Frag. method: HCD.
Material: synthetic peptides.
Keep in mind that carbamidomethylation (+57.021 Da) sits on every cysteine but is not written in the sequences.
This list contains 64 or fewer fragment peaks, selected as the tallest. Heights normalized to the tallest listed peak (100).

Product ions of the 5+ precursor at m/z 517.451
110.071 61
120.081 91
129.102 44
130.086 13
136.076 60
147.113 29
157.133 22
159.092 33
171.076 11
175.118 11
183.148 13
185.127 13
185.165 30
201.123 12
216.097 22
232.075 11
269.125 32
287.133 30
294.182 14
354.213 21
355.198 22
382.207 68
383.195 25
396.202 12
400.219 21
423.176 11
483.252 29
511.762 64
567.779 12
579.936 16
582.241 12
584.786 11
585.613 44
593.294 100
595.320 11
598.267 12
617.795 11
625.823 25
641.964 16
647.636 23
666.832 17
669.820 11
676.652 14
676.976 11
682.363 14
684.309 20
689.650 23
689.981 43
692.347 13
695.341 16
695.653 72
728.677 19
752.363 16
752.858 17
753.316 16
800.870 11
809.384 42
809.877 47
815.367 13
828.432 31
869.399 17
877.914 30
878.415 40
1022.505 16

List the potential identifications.
1) QSALVGSWHNNGFYGHYRSQFK, 99%

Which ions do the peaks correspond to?
imm H 110.071; imm F 120.081; y1-H2O+ 129.102; y1-NH3+ 130.086; imm Y 136.076; y1+ 147.113; internal AL-CO 157.133; imm W 159.092; internal AL 185.127; b2+ 216.097; b3-H2O+ 269.125; b3+ 287.133; y2+ 294.182; b4-H2O+ 382.207; b4-NH3+ 383.195; b4+ 400.219; internal HNNG 423.176; y7++ 483.252; y8++ 511.762; y9-NH3++ 584.786; y14+++ 585.613; y9++ 593.294; y15+++ 647.636; y10++ 666.832; y16+++ 676.652; y11++ 695.341; y17+++ 695.653; y18+++ 728.677; y12++ 752.363; y12++ iso1 752.858; b15-H2O++ 800.870; y13++ 809.384; b15++ 809.877; y6+ 828.432; b16-H2O++ 869.399; y14++ 877.914; b16++ 878.415; y8+ 1022.505

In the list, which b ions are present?
b2, b3, b4, b15 and b16.